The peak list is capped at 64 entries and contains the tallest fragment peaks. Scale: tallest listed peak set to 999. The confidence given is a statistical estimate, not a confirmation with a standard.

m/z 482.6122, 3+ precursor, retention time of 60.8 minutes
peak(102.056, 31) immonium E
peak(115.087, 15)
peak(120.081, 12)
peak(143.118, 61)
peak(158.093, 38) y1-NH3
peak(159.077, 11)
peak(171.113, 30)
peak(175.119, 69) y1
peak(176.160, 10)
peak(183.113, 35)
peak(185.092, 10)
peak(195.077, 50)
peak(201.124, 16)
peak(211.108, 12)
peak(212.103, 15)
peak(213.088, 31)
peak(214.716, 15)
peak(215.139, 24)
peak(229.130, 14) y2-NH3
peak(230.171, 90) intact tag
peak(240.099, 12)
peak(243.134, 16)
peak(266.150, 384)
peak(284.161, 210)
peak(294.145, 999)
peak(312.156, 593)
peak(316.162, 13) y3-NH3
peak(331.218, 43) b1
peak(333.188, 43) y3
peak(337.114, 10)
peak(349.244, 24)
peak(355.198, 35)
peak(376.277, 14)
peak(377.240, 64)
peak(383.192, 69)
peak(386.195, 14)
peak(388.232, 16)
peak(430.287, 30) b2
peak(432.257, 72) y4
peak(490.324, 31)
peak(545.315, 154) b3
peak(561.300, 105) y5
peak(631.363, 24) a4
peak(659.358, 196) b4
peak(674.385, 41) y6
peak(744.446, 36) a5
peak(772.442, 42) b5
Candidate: [TMT6plex]-TVDNLLEVSAR (99%)
Modified residues: a TMT 6/10/11-plex tag on the N-terminus | Error: +4.1 ppm | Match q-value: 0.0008 | Species: Mus musculus | Measured neutral mass: 1444.815 Da | Order not shown by the fragments: S9-A10

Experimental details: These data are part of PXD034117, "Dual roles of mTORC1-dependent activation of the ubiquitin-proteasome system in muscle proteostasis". This one is from Mus musculus. Sample details: material: skeletal muscle. The protein sample was treated with trypsin for digestion. Acquisition was done on Q Exactive HF.